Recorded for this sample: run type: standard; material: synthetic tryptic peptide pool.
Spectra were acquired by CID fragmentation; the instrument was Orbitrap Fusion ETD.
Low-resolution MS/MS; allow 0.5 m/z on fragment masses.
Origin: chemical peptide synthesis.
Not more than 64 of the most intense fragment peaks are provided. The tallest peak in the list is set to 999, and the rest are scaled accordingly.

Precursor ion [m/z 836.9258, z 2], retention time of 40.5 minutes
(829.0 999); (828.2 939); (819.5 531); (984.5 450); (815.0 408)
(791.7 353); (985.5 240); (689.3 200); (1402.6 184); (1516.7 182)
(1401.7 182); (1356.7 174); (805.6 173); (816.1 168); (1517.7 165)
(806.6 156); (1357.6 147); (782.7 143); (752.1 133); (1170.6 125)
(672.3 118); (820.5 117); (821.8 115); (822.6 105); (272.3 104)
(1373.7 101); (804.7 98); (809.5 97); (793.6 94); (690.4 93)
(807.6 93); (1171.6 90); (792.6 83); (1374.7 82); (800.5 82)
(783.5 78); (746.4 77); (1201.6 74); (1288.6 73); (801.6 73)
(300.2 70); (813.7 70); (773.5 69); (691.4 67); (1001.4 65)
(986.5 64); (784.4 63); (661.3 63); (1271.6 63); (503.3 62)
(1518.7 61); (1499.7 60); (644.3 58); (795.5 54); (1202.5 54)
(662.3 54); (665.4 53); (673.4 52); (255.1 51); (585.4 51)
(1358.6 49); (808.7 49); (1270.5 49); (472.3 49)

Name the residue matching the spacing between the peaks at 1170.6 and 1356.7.
Observed 186.1, residue mass 186.1, matched to tryptophan (W).

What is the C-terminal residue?
The residue is arginine (R).

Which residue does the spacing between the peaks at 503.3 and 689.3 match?
The separation is 186.0, consistent with tryptophan (W) at residue mass 186.1.

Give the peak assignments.
y(2)-NH3+ 255.1, y(2)+ 272.3, b(2)-NH3+ 300.2, y(4)+ 472.3, b(3)+ 503.3, a(4)+ 661.3, y(6)+ or b(4)-NH3+ 672.3, b(4)+ 689.3, b(4)+ iso1 690.4, y(8)+ 800.5, parent-H2O++ 828.2, y(10)+ 984.5, y(10)+ iso1 985.5, b(8)+ 1001.4, y(11)+ 1170.6, y(11)+ iso1 1171.6, b(10)+ 1201.6, b(10)+ iso1 1202.5, b(11)-H2O+ 1270.5, b(11)-NH3+ 1271.6, b(11)+ 1288.6, y(12)+ 1356.7, y(12)+ iso1 1357.6, a(12)+ 1373.7, b(12)+ 1401.7, b(12)+ iso1 1402.6, y(13)-NH3+ 1499.7, y(13)+ 1516.7, y(13)+ iso1 1517.7

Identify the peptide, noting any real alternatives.
RC[+57.0215]WWPSGATVSLPR [0.99]

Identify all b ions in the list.
b3, b4, b8, b10, b11 and b12.

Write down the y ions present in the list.
y2, y4, y8, y10, y11, y12 and y13.

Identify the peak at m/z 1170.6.
m/z 1170.6, ion y(11)+, the last 11 residues (WPSGATVSLPR), charge 1+.